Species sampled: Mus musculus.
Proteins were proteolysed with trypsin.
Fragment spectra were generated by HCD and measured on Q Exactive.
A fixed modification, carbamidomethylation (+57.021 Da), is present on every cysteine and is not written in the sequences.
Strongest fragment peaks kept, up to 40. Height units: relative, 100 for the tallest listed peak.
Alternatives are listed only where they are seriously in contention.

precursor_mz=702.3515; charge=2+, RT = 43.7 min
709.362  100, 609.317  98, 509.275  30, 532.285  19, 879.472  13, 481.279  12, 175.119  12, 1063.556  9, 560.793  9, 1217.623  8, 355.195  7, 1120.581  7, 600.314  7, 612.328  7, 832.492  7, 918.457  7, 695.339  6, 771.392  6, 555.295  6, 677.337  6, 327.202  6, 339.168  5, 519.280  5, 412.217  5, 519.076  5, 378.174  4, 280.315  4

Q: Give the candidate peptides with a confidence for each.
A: GEPGPSGLPGPPGER
Confidence: 0.99

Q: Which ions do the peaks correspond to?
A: 175.12 y1; 339.17 int(PGPS); 509.28 int(PGPSGL); 532.29 y11^2; 555.30 y5; 560.79 y12^2; 600.31 y13-18^2; 609.32 y13^2; 677.34 b8-18; 695.34 b8; 709.36 y7; 879.47 y9; 1063.56 y11; 1120.58 y12; 1217.62 y13

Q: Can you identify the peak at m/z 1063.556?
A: m/z 1063.556 is y11: the last 11 residues (PSGLPGPPGER), charge 1+.

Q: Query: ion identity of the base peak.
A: The ion y7 accounts for m/z 709.362: the last 7 residues (PGPPGER), charge 1+.

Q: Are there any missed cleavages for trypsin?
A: Count: 0.